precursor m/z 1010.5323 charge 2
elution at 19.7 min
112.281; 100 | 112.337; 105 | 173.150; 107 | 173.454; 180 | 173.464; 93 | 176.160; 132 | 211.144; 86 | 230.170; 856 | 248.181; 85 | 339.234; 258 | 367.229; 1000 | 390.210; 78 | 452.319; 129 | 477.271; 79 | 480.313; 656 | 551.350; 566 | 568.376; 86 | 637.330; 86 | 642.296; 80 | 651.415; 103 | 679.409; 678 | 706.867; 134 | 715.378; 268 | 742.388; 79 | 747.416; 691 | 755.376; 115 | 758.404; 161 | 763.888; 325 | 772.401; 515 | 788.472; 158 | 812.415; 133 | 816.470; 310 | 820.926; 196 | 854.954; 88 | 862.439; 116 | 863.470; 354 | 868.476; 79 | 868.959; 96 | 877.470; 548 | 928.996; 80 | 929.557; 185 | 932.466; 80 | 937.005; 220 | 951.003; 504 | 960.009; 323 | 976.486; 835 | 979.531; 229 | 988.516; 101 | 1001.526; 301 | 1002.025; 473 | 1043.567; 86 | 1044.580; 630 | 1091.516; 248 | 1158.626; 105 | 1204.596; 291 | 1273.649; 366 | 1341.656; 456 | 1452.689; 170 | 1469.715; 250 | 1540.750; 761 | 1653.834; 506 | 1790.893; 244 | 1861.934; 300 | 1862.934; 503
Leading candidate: (+229.16)-HLAQHLN(+0.98)NDRNPLFT
Estimated probability: 99%
Modifications: a TMT 6/10/11-plex tag on the N-terminus and deamidation on N7; Molecular formula: C86[13C]4H139N26[15N]O26; Calculated monoisotopic mass: 2019.0489 Da; Explained intensity: 77%; Bond coverage: 14 of 14; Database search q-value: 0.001; From protein: Semenogelin-1 (SEMG1, P04279); Species: Homo sapiens; Order not fixed by the main ion series: none
Assignments: y4 477.271 | y6 747.416 | y7 862.439 | y8 976.486 | y9 1091.516 | y10 1204.596 | y11 1341.656 | y12 1469.715 | y13 1540.750 | y14 1653.834 | b1 367.229 | b2 480.313 | b3 551.350 | b4 679.409 | b5 816.470 | b6 929.557 | b7 1044.580 | b8 1158.626 | b9 1273.649 | b9^2 637.330 | b10^2 715.378 | b11^2 772.401 | b12^2 820.926 | b13^2 877.470 | b14^2 951.003 | y12-NH3 1452.689 | b10-NH3^2 706.867 | b11-NH3^2 763.888 | b12-NH3^2 812.415 | b13-NH3^2 868.959 | a1 339.234 | a2 452.319 | a4 651.415 | a5 788.472 | precursor-H2O^2 1001.526 | precursor-NH3^2 1002.025 | internal PL 211.144 | tag ion 230.170

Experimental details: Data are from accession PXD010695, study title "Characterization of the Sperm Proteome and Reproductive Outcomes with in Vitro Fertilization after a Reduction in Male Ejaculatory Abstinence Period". The sample under study is from Homo sapiens. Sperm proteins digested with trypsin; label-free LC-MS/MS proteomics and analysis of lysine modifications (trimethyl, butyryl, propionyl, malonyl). The proteins were cleaved with trypsin. The measurements used Orbitrap Fusion as the mass spectrometer and HCD for fragmentation.